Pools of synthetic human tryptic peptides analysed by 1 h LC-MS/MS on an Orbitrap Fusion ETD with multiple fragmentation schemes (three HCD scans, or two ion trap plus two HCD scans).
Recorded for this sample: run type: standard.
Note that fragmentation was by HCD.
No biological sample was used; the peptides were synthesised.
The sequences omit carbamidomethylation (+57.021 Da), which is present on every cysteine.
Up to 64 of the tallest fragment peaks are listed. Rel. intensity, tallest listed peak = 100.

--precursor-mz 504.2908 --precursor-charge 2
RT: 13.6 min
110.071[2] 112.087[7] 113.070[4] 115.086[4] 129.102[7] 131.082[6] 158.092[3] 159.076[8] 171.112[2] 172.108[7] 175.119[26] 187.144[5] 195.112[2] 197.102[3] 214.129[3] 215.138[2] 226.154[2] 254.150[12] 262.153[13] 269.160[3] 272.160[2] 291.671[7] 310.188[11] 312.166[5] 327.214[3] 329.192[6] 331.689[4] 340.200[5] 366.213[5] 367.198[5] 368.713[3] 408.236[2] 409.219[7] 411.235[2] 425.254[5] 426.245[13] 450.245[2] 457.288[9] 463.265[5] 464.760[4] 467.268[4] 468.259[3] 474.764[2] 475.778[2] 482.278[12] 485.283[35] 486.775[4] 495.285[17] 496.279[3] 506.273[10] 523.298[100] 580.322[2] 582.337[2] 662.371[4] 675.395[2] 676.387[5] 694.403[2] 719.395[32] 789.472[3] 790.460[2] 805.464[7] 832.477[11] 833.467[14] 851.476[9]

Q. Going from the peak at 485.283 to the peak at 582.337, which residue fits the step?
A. Subtraction gives 97.054, which matches the residue mass of proline (P) (97.053).

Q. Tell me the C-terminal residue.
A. That is arginine (R).

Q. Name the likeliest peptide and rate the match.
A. GTLGRPPPGR - 99%

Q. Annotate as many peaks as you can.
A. 175.119 (y1), 329.192 (y3), 426.245 (y4), 523.298 (y5), 262.153 (y5(2+)), 368.713 (y7(2+)), 425.254 (y8(2+)), 475.778 (y9(2+)), 159.076 (b2), 272.160 (b3), 485.283 (b5), 582.337 (b6), 291.671 (b6(2+)), 340.200 (b7(2+)), 833.467 (b9), 158.092 (y1-NH3), 214.129 (y2-H2O), 312.166 (y3-NH3), 408.236 (y4-H2O), 409.219 (y4-NH3), 506.273 (y5-NH3), 719.395 (y7-NH3), 832.477 (y8-NH3), 254.150 (b3-H2O), 467.268 (b5-H2O), 468.259 (b5-NH3), 131.082 (a2), 457.288 (a5), 805.464 (a9), 495.285 (parent-H2O(2+)), 171.112 (int. LG), 187.144 (int. TL-CO), 195.112 (int. PP), 215.138 (int. TL), 327.214 (int. LGR), 112.087 (immonium R-NH3)

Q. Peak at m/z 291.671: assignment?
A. The signal at m/z 291.671 corresponds to b6(2+), namely the first 6 residues (GTLGRP), charge 2+.

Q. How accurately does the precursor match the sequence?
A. Theoretical m/z 504.2909; mass error -0.2 ppm.

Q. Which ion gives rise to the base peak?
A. The ion y5 gives the peak at m/z 523.298; it corresponds to the last 5 residues (PPPGR), charge 1+.